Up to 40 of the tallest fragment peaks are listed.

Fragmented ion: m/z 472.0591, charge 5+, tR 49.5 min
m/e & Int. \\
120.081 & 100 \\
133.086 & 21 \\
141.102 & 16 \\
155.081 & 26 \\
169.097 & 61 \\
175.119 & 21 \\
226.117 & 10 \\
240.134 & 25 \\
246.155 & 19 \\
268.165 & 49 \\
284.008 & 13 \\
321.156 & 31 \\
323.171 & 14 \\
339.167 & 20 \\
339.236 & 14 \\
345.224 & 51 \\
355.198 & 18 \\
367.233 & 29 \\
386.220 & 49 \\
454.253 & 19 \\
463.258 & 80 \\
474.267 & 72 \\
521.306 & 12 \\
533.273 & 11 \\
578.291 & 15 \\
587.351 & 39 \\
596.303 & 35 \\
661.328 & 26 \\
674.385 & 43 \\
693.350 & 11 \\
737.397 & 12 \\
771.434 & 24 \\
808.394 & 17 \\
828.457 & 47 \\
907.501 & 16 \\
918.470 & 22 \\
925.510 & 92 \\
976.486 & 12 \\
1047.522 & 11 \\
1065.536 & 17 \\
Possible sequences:
- VSAPPSGPPQFPAVVPGPSLEVAR (99%)
Theoretical neutral mass: 2355.2587 Da | Bond coverage: 14 of 23 | Source protein: NF-kappa-B inhibitor delta (NFKBID, Q8NI38) | Protein positions: 8-31 | Measured neutral mass: 2355.259 Da
What each peak is: y_1 = 175.119 | y_2 = 246.155 | y_3 = 345.224 | y_4 = 474.267 | y_5 = 587.351 | y_6 = 674.385 | y_7 = 771.434 | y_7 2+ = 386.220 | y_8 = 828.457 | y_9 = 925.510 | y_9 2+ = 463.258 | b_4 = 355.198 | b_7 = 596.303 | b_8 = 693.350 | b_10 = 918.470 | b_11 = 1065.536 | y_9-H2O = 907.501 | y_9-H2O 2+ = 454.253 | b_2-H2O = 169.097 | b_3-H2O = 240.134 | b_7-H2O = 578.291 | b_11-H2O = 1047.522 | int GP = 155.081 | int PQ = 226.117 | int PAV = 268.165 | int PPQ = 323.171 | int PPSG = 339.167 | int PAVV = 367.233 | int PAVVPG = 521.306 | int PPSGPP = 533.273 | immonium F = 120.081

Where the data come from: The sample material stems from Homo sapiens. Peptides were generated by digestion with trypsin. For these spectra the fragmentation method was HCD.